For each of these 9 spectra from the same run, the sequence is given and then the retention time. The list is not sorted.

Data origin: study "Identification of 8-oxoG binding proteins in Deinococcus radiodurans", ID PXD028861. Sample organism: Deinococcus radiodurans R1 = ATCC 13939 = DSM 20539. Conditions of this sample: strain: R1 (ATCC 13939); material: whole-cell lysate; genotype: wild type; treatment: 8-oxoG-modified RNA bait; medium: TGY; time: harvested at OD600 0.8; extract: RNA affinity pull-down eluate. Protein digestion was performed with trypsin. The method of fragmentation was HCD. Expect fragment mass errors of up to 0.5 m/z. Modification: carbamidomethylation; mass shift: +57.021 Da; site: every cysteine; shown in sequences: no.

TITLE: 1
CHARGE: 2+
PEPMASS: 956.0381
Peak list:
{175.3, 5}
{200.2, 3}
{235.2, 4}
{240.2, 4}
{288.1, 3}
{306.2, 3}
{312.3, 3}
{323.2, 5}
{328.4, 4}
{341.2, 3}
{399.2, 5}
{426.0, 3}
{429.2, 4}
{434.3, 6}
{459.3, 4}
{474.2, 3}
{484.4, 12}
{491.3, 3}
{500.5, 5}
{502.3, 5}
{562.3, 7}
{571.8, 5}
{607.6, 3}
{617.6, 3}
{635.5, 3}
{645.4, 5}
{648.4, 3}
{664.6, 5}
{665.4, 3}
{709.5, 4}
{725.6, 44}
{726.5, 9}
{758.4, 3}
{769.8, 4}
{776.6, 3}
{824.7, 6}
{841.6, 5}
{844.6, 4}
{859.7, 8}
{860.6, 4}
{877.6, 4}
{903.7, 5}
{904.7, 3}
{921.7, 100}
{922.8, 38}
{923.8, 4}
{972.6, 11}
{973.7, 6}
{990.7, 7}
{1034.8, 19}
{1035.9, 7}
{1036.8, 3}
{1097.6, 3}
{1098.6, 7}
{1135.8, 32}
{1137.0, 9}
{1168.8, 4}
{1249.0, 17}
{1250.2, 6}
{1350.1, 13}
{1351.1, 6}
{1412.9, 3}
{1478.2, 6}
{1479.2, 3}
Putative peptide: YAAQQTLTLPVPGSPVLR - very high
Peak assignments:
175.3  y1+
484.4  y4+
725.6  y7+
824.7  y8+
921.7  y9+
1034.8  y10+
1135.8  y11+
1249.0  y12+
1350.1  y13+
1478.2  y14+
235.2  b2+
306.2  b3+
434.3  b4+
562.3  b5+
776.6  b7+
877.6  b8+
990.7  b9+
903.7  y9-H2O+
645.4  b6-H2O+
758.4  b7-H2O+
859.7  b8-H2O+
972.6  b9-H2O+
1168.8  b11-H2O+
635.5  a6+
726.5  y7+ 13C
922.8  y9+ 13C
1035.9  y10+ 13C
1351.1  y13+ 13C
1479.2  y14+ 13C
Eluted at 89.1 min

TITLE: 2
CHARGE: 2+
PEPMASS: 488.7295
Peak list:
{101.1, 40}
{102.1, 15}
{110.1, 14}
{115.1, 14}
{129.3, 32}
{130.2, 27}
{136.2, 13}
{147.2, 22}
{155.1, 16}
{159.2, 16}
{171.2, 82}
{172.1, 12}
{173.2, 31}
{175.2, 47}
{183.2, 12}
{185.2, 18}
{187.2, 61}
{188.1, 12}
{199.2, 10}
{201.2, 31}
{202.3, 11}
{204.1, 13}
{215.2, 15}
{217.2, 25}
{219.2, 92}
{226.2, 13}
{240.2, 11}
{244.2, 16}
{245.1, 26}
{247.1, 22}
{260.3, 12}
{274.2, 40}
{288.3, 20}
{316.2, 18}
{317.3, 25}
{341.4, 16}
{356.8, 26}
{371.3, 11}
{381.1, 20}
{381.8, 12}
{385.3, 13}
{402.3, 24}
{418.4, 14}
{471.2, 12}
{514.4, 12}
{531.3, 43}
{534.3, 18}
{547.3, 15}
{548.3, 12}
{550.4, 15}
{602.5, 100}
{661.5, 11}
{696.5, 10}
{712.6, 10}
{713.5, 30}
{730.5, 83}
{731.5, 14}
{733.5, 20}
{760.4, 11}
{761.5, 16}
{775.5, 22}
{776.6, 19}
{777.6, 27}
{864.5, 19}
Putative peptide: DMQAENLR - very high
Peak assignments:
175.2  y1+
288.3  y2+
402.3  y3+
531.3  y4+
602.5  y5+
730.5  y6+
247.1  b2+
219.2  a2+
731.5  y6+ 13C
Eluted at 32.6 min

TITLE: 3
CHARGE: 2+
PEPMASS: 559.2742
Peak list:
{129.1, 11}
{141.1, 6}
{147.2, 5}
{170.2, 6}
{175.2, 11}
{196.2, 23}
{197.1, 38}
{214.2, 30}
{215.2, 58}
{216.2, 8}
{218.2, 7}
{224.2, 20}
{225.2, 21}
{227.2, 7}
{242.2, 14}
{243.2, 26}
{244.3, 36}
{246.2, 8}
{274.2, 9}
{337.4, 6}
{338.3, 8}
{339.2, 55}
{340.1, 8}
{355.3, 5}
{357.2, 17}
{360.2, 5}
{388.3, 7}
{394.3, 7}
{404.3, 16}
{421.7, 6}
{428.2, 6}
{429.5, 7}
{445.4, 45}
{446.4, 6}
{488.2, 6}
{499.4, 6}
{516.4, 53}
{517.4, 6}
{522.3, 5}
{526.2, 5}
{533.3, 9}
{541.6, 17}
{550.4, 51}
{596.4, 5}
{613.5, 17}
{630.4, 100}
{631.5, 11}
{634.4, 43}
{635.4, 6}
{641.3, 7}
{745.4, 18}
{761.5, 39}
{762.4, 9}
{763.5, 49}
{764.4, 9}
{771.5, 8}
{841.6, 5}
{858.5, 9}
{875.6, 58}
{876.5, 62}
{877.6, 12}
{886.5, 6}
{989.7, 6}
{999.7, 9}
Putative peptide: ELNMNAGNVR - very high
Peak assignments:
175.2  y1+
274.2  y2+
388.3  y3+
445.4  y4+
516.4  y5+
630.4  y6+
761.5  y7+
875.6  y8+
243.2  b2+
357.2  b3+
488.2  b4+
499.4  y5-NH3+
613.5  y6-NH3+
858.5  y8-NH3+
225.2  b2-H2O+
339.2  b3-H2O+
215.2  a2+
550.4  parent-H2O++
446.4  y4+ 13C
517.4  y5+ 13C
631.5  y6+ 13C
762.4  y7+ 13C
Eluted at 38.0 min

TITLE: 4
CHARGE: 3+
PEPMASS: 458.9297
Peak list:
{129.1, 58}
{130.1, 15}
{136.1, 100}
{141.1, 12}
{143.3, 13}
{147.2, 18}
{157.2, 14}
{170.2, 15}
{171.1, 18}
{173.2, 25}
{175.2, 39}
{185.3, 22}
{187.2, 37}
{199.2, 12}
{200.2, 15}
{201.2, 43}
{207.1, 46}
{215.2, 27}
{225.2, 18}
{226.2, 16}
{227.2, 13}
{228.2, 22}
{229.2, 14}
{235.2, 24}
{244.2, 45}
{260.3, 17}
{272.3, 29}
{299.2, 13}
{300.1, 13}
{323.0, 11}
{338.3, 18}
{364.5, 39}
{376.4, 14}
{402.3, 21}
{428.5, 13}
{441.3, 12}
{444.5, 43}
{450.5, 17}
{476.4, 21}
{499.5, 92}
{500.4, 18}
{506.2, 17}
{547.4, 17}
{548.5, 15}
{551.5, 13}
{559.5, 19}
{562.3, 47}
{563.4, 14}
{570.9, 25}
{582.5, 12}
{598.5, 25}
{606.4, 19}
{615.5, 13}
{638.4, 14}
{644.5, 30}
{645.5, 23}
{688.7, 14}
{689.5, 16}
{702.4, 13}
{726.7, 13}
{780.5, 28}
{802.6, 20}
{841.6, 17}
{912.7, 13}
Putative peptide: YAEVADKVPVKR - very high
Peak assignments:
175.2  y1+
402.3  y3+
499.5  y4+
598.5  y5+
841.6  y7+
912.7  y8+
570.9  y10++
606.4  y11++
235.2  b2+
157.2  y1-H2O+
207.1  a2+
136.1  imm(Y)
500.4  y4+ 13C
Eluted at 30.7 min

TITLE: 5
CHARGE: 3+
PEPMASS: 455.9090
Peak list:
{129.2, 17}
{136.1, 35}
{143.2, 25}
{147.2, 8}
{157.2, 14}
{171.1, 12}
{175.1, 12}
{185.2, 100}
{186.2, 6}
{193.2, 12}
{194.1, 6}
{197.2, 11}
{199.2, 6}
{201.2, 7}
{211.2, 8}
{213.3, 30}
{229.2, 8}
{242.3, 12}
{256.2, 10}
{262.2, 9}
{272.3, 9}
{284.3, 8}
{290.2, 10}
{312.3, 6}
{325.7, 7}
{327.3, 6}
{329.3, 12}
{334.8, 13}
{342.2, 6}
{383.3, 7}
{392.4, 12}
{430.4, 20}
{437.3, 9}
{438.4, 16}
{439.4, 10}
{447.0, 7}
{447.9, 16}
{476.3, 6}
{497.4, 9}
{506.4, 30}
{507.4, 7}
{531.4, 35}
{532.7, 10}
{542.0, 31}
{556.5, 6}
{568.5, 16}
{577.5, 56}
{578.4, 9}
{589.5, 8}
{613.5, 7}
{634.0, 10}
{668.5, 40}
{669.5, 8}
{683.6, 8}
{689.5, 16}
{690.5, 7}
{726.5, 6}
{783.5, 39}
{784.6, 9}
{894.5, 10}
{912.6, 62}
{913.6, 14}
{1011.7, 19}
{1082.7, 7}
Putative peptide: VLAAVEDHTTGPR - very high
Peak assignments:
175.1  y1+
272.3  y2+
329.3  y3+
430.4  y4+
531.4  y5+
668.5  y6+
334.8  y6++
783.5  y7+
392.4  y7++
262.2  y7+++
912.6  y8+
1011.7  y9+
506.4  y9++
1082.7  y10+
542.0  y10++
577.5  y11++
634.0  y12++
213.3  b2+
284.3  b3+
157.2  y1-H2O+
312.3  y3-NH3+
325.7  y6-H2O++
383.3  y7-H2O++
894.5  y8-H2O+
447.9  y8-H2O++
497.4  y9-H2O++
568.5  y11-H2O++
185.2  a2+
327.3  a4+
256.2  a3+ or y7-H2O+++
669.5  y6+ 13C
784.6  y7+ 13C
913.6  y8+ 13C
Eluted at 34.2 min

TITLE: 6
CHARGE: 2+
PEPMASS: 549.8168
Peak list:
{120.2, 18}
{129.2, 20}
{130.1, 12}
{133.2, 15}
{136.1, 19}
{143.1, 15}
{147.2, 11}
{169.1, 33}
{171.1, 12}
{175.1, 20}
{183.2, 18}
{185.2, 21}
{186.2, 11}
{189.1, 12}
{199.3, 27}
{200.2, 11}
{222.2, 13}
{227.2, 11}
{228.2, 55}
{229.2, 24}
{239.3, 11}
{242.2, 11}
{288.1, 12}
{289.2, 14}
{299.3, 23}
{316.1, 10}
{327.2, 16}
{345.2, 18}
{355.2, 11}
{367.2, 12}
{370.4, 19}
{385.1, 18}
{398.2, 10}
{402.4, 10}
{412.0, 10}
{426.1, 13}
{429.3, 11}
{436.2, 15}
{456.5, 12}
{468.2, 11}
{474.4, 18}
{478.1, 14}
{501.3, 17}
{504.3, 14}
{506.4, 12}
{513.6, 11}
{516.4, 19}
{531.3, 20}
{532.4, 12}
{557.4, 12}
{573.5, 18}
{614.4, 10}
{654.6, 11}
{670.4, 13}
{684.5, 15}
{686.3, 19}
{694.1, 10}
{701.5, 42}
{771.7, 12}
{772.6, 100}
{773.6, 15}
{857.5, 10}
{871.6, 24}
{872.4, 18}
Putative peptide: GGLVAQVEGIR - very high
Peak assignments:
175.1  y1+
288.1  y2+
345.2  y3+
474.4  y4+
573.5  y5+
701.5  y6+
772.6  y7+
871.6  y8+
228.2  b3+
327.2  b4+
398.2  b5+
299.3  a4+
773.6  y7+ 13C
Eluted at 69.3 min

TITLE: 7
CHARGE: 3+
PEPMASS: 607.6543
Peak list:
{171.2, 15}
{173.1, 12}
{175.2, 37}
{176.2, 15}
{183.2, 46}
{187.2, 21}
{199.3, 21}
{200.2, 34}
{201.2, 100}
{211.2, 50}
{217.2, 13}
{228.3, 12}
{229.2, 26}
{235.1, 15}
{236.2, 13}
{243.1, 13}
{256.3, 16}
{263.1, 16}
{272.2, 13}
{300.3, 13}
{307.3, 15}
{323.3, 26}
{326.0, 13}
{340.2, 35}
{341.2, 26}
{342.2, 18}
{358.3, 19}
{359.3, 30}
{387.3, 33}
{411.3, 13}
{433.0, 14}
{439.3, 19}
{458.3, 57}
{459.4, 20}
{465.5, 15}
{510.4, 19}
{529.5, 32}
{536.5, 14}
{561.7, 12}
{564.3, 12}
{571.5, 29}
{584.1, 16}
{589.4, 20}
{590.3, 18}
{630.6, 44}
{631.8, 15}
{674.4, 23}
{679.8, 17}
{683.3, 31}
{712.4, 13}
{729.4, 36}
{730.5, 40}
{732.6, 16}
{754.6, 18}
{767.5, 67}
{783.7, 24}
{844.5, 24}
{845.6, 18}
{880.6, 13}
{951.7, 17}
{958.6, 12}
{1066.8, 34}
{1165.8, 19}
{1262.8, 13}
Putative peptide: EVEVAQVDALHTGLPSR - very high
Peak assignments:
175.2  y1+
359.3  y3+
529.5  y5+
630.6  y6+
767.5  y7+
880.6  y8+
951.7  y9+
1066.8  y10+
1165.8  y11+
683.3  y13++
732.6  y14++
229.2  b2+
358.3  b3+
211.2  b2-H2O+
340.2  b3-H2O+
439.3  b4-H2O+
510.4  b5-H2O+
201.2  a2+
631.8  y6+ 13C
Eluted at 64.7 min

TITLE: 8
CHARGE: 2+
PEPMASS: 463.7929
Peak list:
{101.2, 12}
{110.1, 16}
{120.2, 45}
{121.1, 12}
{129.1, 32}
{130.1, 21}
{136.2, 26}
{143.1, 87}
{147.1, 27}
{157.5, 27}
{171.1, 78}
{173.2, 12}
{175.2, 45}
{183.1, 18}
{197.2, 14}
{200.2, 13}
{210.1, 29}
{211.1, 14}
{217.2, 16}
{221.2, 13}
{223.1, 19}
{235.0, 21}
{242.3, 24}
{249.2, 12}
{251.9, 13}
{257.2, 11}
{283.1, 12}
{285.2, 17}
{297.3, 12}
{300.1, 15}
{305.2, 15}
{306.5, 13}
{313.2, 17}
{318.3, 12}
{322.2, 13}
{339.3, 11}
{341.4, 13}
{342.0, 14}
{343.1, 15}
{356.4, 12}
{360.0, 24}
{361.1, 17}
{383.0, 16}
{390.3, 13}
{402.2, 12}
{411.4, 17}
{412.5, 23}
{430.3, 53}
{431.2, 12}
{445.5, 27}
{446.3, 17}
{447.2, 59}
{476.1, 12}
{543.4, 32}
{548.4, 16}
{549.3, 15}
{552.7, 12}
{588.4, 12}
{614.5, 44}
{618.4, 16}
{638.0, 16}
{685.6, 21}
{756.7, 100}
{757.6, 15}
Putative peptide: AVAAALGVVR - very high
Peak assignments:
175.2  y1+
430.3  y4+
543.4  y5+
614.5  y6+
685.6  y7+
756.7  y8+
171.1  b2+
242.3  b3+
313.2  b4+
257.2  y2-NH3+
143.1  a2+
285.2  a4+
431.2  y4+ 13C
757.6  y8+ 13C
Eluted at 49.1 min

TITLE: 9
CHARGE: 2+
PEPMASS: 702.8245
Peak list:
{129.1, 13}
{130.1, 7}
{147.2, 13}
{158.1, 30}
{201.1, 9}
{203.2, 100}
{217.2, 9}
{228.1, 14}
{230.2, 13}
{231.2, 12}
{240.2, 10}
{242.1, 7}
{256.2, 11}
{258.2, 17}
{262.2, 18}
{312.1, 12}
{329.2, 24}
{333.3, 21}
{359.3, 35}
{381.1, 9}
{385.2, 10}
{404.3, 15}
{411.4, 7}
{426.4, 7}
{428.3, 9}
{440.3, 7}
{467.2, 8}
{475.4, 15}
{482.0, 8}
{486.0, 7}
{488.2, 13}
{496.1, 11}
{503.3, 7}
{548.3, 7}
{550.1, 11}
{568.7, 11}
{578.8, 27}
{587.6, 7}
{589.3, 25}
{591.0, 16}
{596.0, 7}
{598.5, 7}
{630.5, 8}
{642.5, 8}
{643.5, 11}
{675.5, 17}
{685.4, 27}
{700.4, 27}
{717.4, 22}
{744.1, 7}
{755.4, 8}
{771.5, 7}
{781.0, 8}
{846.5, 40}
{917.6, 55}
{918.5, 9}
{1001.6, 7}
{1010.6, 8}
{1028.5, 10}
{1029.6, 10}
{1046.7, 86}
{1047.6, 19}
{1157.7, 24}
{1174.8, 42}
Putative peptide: MVQEAEQNAAADK - very high
Peak assignments:
147.2  y1+
262.2  y2+
333.3  y3+
404.3  y4+
475.4  y5+
589.3  y6+
717.4  y7+
846.5  y8+
917.6  y9+
1046.7  y10+
1174.8  y11+
231.2  b2+
359.3  b3+
488.2  b4+
1001.6  b9+
700.4  y7-NH3+
203.2  a2+
918.5  y9+ 13C
1047.6  y10+ 13C
Eluted at 26.3 min